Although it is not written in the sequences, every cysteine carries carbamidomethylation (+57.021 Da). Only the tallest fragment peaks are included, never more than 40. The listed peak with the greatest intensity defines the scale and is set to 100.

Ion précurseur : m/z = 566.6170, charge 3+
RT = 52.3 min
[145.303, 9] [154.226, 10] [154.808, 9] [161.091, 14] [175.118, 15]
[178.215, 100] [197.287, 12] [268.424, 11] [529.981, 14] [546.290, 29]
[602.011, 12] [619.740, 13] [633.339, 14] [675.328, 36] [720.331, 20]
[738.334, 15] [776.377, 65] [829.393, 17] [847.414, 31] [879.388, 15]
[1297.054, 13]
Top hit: STGK(+114.04)YSLATEEIER
ID confidence: fairly confident
Monoisotopic mass: 1696.8268 Da; Precursor mass error: +1.4 ppm; Matched intensity: 51%; Bonds covered: 6 of 13; From protein: TBC1 domain family member 9B (TBC1D9B, Q66K14); Residues: 542-555; Protein's organism: Homo sapiens; Residues the ladder does not order: S1-S6, E11-E13
Assigned peaks: 776.377 = y6, 675.328 = y5, 847.414 = y7, 546.290 = y4, 720.331 = b6-H2O, 829.393 = y7-H2O, 175.118 = y1, 738.334 = b6, 161.091 = a2

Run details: The specimen is from Homo sapiens. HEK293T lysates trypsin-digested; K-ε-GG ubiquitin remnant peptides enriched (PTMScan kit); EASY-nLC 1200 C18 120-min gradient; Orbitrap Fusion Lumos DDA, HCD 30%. The sample: strain: HEK293T; material: cells; genotype: mysterin ATPase mutant (K2426A/K2775A) overexpression; extract: K-ε-GG ubiquitin remnant peptide enrichment. The proteins had been digested by trypsin. Spectra were recorded on Orbitrap Fusion Lumos using HCD fragmentation.